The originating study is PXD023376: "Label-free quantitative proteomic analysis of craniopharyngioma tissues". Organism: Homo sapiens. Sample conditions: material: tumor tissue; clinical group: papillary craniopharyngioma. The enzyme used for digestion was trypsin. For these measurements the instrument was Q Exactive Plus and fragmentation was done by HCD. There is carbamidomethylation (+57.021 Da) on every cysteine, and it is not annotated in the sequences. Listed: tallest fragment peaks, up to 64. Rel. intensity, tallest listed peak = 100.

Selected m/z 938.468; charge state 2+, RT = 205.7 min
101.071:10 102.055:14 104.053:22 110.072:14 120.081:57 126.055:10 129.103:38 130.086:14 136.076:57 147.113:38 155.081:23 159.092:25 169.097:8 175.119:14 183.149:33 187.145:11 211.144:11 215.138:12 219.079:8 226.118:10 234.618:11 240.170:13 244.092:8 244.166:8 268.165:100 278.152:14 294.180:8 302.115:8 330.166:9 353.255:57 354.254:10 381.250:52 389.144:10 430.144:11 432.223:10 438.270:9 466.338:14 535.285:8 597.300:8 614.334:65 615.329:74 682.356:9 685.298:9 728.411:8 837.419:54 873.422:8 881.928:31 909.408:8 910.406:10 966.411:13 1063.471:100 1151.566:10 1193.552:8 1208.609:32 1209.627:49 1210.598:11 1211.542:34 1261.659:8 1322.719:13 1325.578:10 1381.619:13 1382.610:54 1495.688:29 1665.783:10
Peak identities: 102.06 [imm. E]; 104.05 [imm. M]; 120.08 [imm. F]; 129.10 [y(1)-H2O]; 130.09 [y(1)-NH3]; 147.11 [y(1)]; 155.08 [internal PG]; 183.15 [a(2)]; 211.14 [b(2)]; 240.17 [a(3)]; 268.17 [b(3)]; 278.15 [y(2)]; 353.26 [a(4)]; 381.25 [b(4)]; 438.27 [internal PGLLG]; 873.42 [y(16)-NH3²⁺]; 881.93 [y(16)²⁺]; 909.41 [y(7)]; 910.41 [y(7)+i]; 966.41 [y(8)]; 1063.47 [y(9)]; 1325.58 [y(11)]; 1382.61 [y(12)]; 1495.69 [y(13)]; 1665.78 [y(15)]
Best match: LPGLLGN(+0.98)FPGPFEEEMK [moderate, 70%]; or something else [very weak, 30%]